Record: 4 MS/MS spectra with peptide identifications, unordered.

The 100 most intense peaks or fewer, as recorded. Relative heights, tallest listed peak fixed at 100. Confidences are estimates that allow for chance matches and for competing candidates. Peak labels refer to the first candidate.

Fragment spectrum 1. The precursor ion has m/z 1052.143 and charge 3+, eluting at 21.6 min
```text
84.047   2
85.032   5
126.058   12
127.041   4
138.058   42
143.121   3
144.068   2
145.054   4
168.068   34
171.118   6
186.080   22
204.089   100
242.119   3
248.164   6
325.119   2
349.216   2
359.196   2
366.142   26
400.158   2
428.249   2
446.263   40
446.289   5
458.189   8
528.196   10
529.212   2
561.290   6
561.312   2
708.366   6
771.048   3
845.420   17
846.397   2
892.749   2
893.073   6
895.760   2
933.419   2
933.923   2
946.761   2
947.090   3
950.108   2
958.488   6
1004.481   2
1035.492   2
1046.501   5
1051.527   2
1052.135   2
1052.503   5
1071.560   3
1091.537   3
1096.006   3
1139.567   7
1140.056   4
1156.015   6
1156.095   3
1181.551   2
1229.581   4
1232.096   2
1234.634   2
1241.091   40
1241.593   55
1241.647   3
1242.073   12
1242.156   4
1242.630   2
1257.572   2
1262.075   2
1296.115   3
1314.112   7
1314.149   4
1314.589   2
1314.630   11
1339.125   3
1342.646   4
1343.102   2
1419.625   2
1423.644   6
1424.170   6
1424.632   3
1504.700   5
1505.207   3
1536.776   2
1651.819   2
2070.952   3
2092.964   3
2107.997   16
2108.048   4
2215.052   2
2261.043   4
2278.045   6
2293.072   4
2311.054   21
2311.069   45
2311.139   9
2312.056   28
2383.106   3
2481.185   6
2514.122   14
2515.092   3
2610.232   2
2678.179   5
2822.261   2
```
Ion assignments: 204.089 (HexNAc oxonium), 1241.593 (Y1++ isotope), 138.058 (HexNAc fragment oxonium), 446.263 (y4), 1241.091 (Y1++), 168.068 (HexNAc-2H2O oxonium), 366.142 (HexHexNAc oxonium), 845.420 (y7), 2107.997 (y19), 528.196 (Hex2HexNAc oxonium), 458.189 (internal PGSTD), 1314.112 (Y1+Fuc++), 1139.567 (Y0++), 708.366 (y6), 1423.644 (Y3++), 2481.185 (Y1), 561.290 (y5), 958.488 (y8), 248.164 (y2), 1504.700 (Y4++), 1342.646 (Y2++), 1505.207 (Y4++ isotope), 144.068 (HexNAc fragment oxonium), 1536.776 (y13), 428.249 (y4-H2O), 1234.634 (y10)
First choice: VAPGSTDN(+876.32)SSQYLIHFDPTTK
Confidence: 0.90
PTMs: an N-glycan of composition HexNAc2Hex2Fuc1 on N8; Backbone bonds with an ion: 9 of 20; Order taken from the database: V1-A2, P3-N8, S9-Q11, Y12-L13, P18-T19, T20-K21

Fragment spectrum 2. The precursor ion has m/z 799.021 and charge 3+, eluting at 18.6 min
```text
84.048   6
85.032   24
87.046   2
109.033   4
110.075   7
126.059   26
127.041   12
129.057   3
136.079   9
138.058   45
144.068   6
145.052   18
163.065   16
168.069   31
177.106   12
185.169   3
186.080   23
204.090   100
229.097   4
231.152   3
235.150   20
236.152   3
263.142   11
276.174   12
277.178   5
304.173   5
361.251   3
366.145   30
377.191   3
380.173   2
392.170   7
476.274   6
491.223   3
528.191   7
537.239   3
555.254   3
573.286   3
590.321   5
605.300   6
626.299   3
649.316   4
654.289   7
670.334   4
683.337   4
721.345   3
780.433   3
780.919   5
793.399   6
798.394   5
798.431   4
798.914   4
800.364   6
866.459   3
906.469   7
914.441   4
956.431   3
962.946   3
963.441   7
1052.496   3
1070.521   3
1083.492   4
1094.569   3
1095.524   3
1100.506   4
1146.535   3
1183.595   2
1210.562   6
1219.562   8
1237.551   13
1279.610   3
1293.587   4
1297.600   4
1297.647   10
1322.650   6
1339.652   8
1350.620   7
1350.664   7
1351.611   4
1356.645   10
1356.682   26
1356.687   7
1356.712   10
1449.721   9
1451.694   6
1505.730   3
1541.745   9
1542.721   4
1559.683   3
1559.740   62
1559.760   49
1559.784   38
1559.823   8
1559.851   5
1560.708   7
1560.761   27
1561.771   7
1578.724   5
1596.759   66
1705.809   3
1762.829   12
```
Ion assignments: 204.090 (HexNAc oxonium), 1559.760 (Y1), 366.145 (HexHexNAc oxonium), 1356.682 (Y0), 1762.829 (Y2), 263.142 (b2), 528.191 (Hex2HexNAc oxonium), 654.289 (b5), 963.441 (Y3++ isotope), 1210.562 (b10), 144.068 (HexNAc fragment oxonium), 476.274 (y4), 590.321 (y5), 962.946 (Y3++), 626.299 (a5), 1094.569 (y9), 1705.809 (Y1+Fuc), 491.223 (b4), 361.251 (y3), 573.286 (y5-NH3), 866.459 (y7)
First choice: YVNNYLN(+1038.38)DTLK
Confidence: 0.90
PTMs: an N-glycan of composition HexNAc2Hex3Fuc1 on N7; Backbone bonds with an ion: 7 of 10; Order taken from the database: Y1-V2, T9-L10

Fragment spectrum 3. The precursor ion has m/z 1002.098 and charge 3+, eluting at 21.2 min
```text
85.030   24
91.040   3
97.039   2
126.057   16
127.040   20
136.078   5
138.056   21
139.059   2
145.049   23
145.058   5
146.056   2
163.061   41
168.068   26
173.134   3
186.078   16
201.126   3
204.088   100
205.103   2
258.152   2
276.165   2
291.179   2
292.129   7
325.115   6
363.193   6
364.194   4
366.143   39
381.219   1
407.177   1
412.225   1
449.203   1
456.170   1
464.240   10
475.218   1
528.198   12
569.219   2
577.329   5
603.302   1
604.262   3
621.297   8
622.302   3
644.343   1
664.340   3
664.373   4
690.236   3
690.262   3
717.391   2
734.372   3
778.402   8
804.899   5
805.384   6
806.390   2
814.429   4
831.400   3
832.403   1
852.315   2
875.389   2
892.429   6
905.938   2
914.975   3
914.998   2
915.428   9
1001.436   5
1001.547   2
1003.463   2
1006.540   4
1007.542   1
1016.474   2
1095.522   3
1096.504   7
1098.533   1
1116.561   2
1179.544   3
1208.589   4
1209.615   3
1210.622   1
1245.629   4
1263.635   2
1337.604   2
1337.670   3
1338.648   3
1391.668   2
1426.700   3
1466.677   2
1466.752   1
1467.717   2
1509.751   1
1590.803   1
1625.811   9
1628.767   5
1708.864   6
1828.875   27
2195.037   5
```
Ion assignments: 204.088 (HexNAc oxonium), 366.143 (HexHexNAc oxonium), 1828.875 (Y1), 168.068 (HexNAc-2H2O oxonium), 138.056 (HexNAc fragment oxonium), 186.078 (HexNAc-H2O oxonium), 528.198 (Hex2HexNAc oxonium), 464.240 (y4), 1625.811 (Y0), 621.297 (b5), 778.402 (y7), 363.193 (y3), 892.429 (y8), 577.329 (y5), 136.078 (immonium Y), 1245.629 (b11-H2O), 622.302 (b5 isotope), 201.126 (b2), 734.372 (b6), 831.400 (b7-NH3), 604.262 (b5-NH3), 1016.474 (Y2++), 1263.635 (b11), 1116.561 (y10-H2O), 139.059 (HexNAc fragment oxonium isotope), 475.218 (b4-NH3), 832.403 (b7-NH3 isotope)
First choice: SLYQELN(+1378.48)NSLTSEK
Confidence: 0.90
PTMs: an N-glycan of composition HexNAc2Hex6 on N7; Backbone bonds with an ion: 7 of 13; Order taken from the database: S1-L2, Y3-E5, N8-S9, S12-K14

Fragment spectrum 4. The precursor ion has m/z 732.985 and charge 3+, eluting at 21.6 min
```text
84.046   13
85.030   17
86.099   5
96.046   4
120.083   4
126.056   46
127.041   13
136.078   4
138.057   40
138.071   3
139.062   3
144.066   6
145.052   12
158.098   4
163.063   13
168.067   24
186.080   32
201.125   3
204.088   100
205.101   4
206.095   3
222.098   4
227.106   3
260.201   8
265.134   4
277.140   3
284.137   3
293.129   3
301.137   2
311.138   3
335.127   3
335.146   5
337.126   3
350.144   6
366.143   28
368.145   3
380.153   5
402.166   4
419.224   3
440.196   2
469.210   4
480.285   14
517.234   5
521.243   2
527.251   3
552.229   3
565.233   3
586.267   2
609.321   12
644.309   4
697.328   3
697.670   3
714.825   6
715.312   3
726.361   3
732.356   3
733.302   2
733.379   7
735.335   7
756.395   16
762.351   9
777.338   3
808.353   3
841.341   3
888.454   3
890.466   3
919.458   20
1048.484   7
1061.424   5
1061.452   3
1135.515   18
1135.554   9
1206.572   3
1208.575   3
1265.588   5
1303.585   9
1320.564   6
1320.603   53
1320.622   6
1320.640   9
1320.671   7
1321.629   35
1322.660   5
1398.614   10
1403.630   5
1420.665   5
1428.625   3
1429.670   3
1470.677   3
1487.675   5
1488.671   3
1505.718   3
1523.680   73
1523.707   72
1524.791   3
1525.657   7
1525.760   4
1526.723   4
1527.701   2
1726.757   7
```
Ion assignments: 204.088 (HexNAc oxonium), 1523.680 (Y1), 1320.603 (Y0), 138.057 (HexNAc fragment oxonium), 366.143 (HexHexNAc oxonium), 168.067 (HexNAc-2H2O oxonium), 919.458 (y7), 1135.515 (y9), 756.395 (y6), 480.285 (y4), 84.046 (immonium E-H2O), 609.321 (y5), 762.351 (Y1++), 260.201 (y2), 1048.484 (y8), 1726.757 (Y2), 144.066 (HexNAc fragment oxonium), 1061.424 (b9), 86.099 (immonium L/I), 136.078 (immonium Y), 402.166 (b4), 120.083 (immonium F), 841.341 (b7), 311.138 (internal YF), 1206.572 (y10), 565.233 (b5)
First choice: NASEYFEGYLK carrying about 876 Da of N-glycan of unsettled composition
Confidence: 0.90

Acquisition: Taxonomy: Schistosoma haematobium. First in-depth proteomic characterisation of Schistosoma haematobium extracts that interact with the host: adult excretory/secretory products, adult tegument, egg excretory/secretory products and soluble egg antigens. Adult ES, tegument and egg ES were fractionated by OFFGEL electrophoresis into 24 fractions per replicate, while soluble egg antigen samples were digested in solution; numbers of replicates differ between extracts. Adult/egg ES from 72 h serum-free Basch culture, tegument by freeze/thaw/vortex, SEA by urea/SDS lysis; OFFGEL fractionation (24 fractions) or in-solution trypsin digest; C18 nanoLC, TripleTOF 5600 DDA (IDA, top 20). The protein sample was treated with trypsin for digestion. Run on TripleTOF 5600.